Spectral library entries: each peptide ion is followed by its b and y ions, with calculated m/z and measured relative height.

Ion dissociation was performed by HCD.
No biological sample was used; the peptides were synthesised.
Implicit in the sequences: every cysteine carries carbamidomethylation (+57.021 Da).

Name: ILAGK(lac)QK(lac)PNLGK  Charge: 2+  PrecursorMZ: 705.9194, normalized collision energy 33
(1297.747 5) "y11",
(1184.663 56) "y10",
(1113.626 41) "y9",
(1056.605 8) "y8",
(883.525 5) "b7",
(856.489 23) "y7",
(728.430 32) "y6",
(649.377 5) "y11^2+",
(592.835 4) "y10^2+",
(528.806 9) "y8^2+",
(528.314 100) "y5",
(442.266 11) "b7^2+",
(431.261 4) "y4",
(317.218 11) "y3",
(298.213 7) "b3",
(227.175 50) "b2",
(204.134 22) "y2",
(147.113 17) "y1"

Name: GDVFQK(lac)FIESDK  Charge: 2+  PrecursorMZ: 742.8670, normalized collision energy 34
(1213.610 50) "y9",
(1066.542 39) "y8",
(1007.520 3) "b8",
(938.483 100) "y7",
(747.367 4) "b6",
(738.367 91) "y6",
(656.843 10) "y10^2+",
(612.301 4) "b10^2+",
(591.298 55) "y5",
(533.774 7) "y8^2+",
(504.263 6) "b8^2+",
(478.214 74) "y4",
(469.745 2) "y7^2+",
(419.193 13) "b4",
(349.172 81) "y3",
(272.124 67) "b3",
(262.140 26) "y2",
(173.056 11) "b2",
(147.113 40) "y1"

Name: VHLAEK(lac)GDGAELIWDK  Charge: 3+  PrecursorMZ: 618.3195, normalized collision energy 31
(1432.695 1) "y12",
(1405.732 1) "b13",
(1303.653 1) "y11",
(1179.564 20) "b11",
(1103.537 20) "y10",
(1050.521 9) "b10",
(1046.515 15) "y9",
(979.484 33) "b9",
(931.488 35) "y8",
(922.463 15) "b8",
(874.467 7) "y7",
(807.436 17) "b7",
(803.430 60) "y6",
(796.409 3) "b14^2+",
(750.414 22) "b6",
(674.387 49) "y5",
(646.828 2) "b12^2+",
(590.286 9) "b11^2+",
(561.303 54) "y4",
(550.298 45) "b5",
(525.764 8) "b10^2+",
(490.246 5) "b9^2+",
(466.248 4) "y8^2+",
(448.219 100) "y3",
(421.256 25) "b4",
(404.222 6) "b7^2+",
(375.711 8) "b6^2+",
(350.219 80) "b3",
(337.697 1) "y5^2+",
(281.155 2) "y4^2+",
(262.140 86) "y2",
(237.135 66) "b2",
(147.113 67) "y1"

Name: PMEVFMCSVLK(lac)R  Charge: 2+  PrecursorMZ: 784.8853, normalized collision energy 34
(674.420 22) "y5",
(604.280 8) "b5",
(587.388 7) "y4",
(488.319 12) "y3",
(457.212 31) "b4",
(375.235 9) "y2",
(358.143 100) "b3",
(229.101 60) "b2",
(175.119 37) "y1"

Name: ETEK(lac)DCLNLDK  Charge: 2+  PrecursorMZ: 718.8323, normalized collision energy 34
(602.351 53) "y5",
(489.267 92) "y4",
(375.224 54) "y3",
(262.140 100) "y2",
(231.098 25) "b2",
(147.113 82) "y1"

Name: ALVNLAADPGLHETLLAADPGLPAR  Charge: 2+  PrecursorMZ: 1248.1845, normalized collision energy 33
(1985.045 1) "y20",
(1914.008 3) "y19",
(1886.002 3) "b19",
(1842.971 2) "y18",
(1727.944 17) "y17",
(1699.938 1) "b17",
(1628.901 1) "b16",
(1573.870 2) "y15",
(1460.786 6) "y14",
(1402.733 1) "b14",
(1323.727 6) "y13",
(1301.685 2) "b13",
(1194.684 6) "y12",
(1172.642 1) "b12",
(1156.124 1) "y23^2+",
(1093.636 3) "y11",
(980.552 3) "y10",
(922.499 1) "b10",
(867.468 4) "y9",
(864.476 10) "y17^2+",
(796.431 3) "y8",
(768.425 2) "b8",
(730.896 1) "y14^2+",
(725.394 3) "y7",
(610.367 100) "y6",
(582.361 2) "b6",
(511.324 4) "b5",
(398.240 5) "b4",
(343.209 5) "y3",
(284.197 3) "b3",
(185.128 4) "b2",
(175.119 6) "y1"

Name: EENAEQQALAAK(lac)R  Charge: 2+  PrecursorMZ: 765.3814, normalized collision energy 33
(1157.627 10) "y10",
(1086.590 37) "y9",
(957.548 58) "y8",
(829.489 46) "y7",
(701.430 85) "y6",
(630.393 57) "y5",
(517.309 77) "y4",
(446.272 50) "y3",
(375.235 36) "y2",
(373.135 19) "b3",
(259.092 28) "b2",
(175.119 100) "y1"